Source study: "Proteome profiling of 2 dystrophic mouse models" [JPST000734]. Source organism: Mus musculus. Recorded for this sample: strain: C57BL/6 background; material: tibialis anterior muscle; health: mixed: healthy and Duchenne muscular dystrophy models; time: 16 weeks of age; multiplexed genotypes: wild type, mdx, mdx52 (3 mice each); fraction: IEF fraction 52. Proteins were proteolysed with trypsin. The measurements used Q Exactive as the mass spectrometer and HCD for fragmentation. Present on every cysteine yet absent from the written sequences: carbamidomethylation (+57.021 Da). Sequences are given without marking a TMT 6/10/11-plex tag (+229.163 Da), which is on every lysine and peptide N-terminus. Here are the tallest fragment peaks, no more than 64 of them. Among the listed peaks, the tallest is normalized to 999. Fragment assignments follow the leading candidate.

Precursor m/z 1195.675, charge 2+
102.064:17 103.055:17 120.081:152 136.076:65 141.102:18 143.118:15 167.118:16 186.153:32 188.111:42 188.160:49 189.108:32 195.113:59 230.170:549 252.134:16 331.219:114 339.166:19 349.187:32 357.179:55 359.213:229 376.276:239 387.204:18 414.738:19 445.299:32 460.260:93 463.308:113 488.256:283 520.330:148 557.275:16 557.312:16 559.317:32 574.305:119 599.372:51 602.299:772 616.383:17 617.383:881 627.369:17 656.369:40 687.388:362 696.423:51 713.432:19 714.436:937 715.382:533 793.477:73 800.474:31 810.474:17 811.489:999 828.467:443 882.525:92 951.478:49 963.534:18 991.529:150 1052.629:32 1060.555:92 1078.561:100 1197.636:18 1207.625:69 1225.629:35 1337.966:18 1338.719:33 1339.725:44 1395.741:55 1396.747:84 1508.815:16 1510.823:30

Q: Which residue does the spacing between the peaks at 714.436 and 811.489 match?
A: Difference 97.053, in line with proline (P) (residue mass 97.053).

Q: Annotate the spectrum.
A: 120.081 imm. F; 136.076 imm. Y; 167.118 PP-CO internal; 195.113 PP internal; 230.170 tag ion; 252.134 PPG internal; 331.219 a1; 339.166 PPGS internal; 349.187 PPPG internal; 357.179 ENI internal; 359.213 b1; 376.276 y1; 445.299 y2-H2O; 460.260 a2; 463.308 y2; 488.256 b2; 520.330 y3; 574.305 a3; 599.372 y4-H2O; 602.299 b3; 617.383 y4; 687.388 a4; 696.423 y5-H2O; 714.436 y5; 715.382 b4; 793.477 y6-H2O; 800.474 a5; 811.489 y6; 828.467 b5; 882.525 y7; 963.534 a6; 991.529 b6; 1052.629 y9; 1060.555 b7-H2O; 1078.561 b7; 1197.636 a8; 1207.625 b8-H2O; 1225.629 b8; 1338.719 b9; 1339.725 b9 M+1; 1395.741 b10; 1396.747 b10 M+1; 1508.815 b11

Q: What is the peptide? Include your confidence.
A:
- EENIIYSFLGLAPPPGSK | secure

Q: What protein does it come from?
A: SH3 domain-binding glutamic acid-rich protein (Sh3bgr, Q9WUZ7), residues 87 to 104.

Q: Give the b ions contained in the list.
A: b1, b2, b3, b4, b5, b6, b7, b8, b9, b10 and b11.